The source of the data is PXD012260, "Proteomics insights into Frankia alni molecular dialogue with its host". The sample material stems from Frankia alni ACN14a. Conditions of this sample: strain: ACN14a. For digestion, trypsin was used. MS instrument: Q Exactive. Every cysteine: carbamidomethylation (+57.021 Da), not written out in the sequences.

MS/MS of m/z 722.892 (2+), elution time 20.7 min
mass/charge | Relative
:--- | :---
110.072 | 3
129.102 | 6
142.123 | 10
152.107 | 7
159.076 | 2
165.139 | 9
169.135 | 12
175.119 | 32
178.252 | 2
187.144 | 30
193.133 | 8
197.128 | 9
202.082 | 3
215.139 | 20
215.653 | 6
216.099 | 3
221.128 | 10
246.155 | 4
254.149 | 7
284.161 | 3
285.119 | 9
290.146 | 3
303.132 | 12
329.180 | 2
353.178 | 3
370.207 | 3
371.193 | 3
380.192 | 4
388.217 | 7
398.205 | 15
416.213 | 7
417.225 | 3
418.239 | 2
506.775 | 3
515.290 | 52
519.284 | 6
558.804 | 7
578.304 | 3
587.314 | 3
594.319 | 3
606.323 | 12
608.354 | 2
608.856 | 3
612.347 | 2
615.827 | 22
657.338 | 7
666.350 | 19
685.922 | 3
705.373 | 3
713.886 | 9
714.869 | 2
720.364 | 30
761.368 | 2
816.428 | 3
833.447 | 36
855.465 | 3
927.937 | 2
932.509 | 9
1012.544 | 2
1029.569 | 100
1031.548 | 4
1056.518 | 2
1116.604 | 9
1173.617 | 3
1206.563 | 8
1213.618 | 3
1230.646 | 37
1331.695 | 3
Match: LTGGSPVLNSTKDR (prob. 99%)
Modifications: none; Chemical formula: C60H105N19O22; Monoisotopic mass: 1443.7682 Da; Share of listed intensity explained: 81%; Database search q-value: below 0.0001; Protein: Elongation factor G (fusA, Q0RRS4); Taxon: Frankia alni; Precursor neutral mass: 1443.769 Da; Order taken from the database: none
Peak identities: 175.119 (y1); 290.146 (y2); 418.239 (y3); 519.284 (y4); 606.323 (y5); 720.364 (y6); 833.447 (y7); 417.225 (y7²⁺); 932.509 (y8); 1029.569 (y9); 515.290 (y9²⁺); 1116.604 (y10); 558.804 (y10²⁺); 1173.617 (y11); 587.314 (y11²⁺); 1230.646 (y12); 615.827 (y12²⁺); 1331.695 (y13); 666.350 (y13²⁺); 215.139 (b2); 329.180 (b4); 416.213 (b5); 816.428 (y7-NH3); 1012.544 (y9-NH3); 506.775 (y9-NH3²⁺); 578.304 (y11-H2O²⁺); 1213.618 (y12-NH3); 657.338 (y13-H2O²⁺); 197.128 (b2-H2O); 254.149 (b3-H2O); 398.205 (b5-H2O); 594.319 (b7-H2O); 187.144 (a2); 388.217 (a5); 713.886 (prec-H2O²⁺); 159.076 (TG internal); 202.082 (NS internal); 216.099 (TGG internal); 284.161 (SPV internal); 285.119 (NST-H2O internal); 303.132 (NST internal)